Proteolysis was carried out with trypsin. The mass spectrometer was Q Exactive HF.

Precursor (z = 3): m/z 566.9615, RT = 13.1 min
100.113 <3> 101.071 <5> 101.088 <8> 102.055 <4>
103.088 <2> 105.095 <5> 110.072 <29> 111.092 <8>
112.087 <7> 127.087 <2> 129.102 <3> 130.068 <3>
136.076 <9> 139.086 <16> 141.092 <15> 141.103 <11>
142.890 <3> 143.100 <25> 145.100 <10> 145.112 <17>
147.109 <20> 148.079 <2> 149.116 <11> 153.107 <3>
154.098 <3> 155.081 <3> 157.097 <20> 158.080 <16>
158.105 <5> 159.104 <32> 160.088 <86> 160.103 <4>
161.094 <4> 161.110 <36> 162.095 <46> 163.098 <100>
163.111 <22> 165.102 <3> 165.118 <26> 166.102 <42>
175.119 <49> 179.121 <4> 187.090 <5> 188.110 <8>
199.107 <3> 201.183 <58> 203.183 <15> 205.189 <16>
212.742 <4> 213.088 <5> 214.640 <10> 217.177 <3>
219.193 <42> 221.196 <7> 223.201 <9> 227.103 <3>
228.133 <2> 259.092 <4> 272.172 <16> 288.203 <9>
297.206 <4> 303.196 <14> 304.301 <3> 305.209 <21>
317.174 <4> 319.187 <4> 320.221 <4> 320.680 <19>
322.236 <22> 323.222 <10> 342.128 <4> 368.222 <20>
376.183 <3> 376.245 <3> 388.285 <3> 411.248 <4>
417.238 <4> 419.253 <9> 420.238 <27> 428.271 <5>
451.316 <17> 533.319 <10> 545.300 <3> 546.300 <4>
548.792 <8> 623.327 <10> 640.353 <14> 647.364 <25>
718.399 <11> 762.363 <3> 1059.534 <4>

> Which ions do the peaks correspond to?
175.119	y1
272.172	y2
428.271	y3
214.640	y3²⁺
640.353	y5
320.680	y5²⁺
420.238	b1
533.319	b2
647.364	b3
718.399	b4
1059.534	b7
411.248	y3-NH3
623.327	y5-NH3
102.055	E immonium
112.087	R-NH3 immonium

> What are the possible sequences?
1) (itraq8)-DLNAPEDPDRPR, 99%

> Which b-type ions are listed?
b1, b2, b3, b4 and b7.